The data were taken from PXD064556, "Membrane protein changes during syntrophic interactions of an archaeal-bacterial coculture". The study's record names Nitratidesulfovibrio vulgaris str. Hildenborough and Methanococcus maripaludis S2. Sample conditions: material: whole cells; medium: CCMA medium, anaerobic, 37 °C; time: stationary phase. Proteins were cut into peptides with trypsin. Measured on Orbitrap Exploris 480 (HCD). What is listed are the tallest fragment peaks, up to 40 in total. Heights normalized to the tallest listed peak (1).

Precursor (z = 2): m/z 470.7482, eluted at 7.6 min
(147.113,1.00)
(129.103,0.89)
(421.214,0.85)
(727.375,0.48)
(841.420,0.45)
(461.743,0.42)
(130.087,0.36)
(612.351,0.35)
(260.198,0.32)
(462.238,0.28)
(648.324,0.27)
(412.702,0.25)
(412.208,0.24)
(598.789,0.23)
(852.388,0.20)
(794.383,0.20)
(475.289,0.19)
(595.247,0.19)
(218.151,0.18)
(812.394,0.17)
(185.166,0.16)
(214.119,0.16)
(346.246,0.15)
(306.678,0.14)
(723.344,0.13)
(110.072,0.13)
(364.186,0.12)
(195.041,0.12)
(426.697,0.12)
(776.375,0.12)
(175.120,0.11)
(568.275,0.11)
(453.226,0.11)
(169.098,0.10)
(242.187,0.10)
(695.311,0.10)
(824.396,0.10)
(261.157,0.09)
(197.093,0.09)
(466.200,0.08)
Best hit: VNDHEKAK
Confidence: 99%
PTMs: none
Molecular formula: C39H65N13O14
Monoisotopic mass: 939.4774 Da
Explained intensity: 74%
Backbone bonds with an ion: 7 of 7
From protein: ACT domain protein (DVU_1612, Q72BM3)
Neutral mass: 939.482 Da
Cleavage: one end was not made by the enzyme
Order not fixed by the main ion series: none
Interpreted peaks: 147.11: y1, 129.10: y1-H2O, 421.21: y7 2+, 727.38: y6, 841.42: y7, 461.74: precursor-H2O 2+, 130.09: y1-NH3, 612.35: y5, 462.24: precursor-NH3 2+, 412.70: y7-NH3 2+, 412.21: y7-H2O 2+, 794.38: b7, 475.29: y4, 595.25: b5, 218.15: y2, 214.12: b2, 346.25: y3, 306.68: y5 2+, 723.34: b6, 110.07: imm(H), 776.38: b7-H2O, 824.40: y7-NH3, 197.09: b2-NH3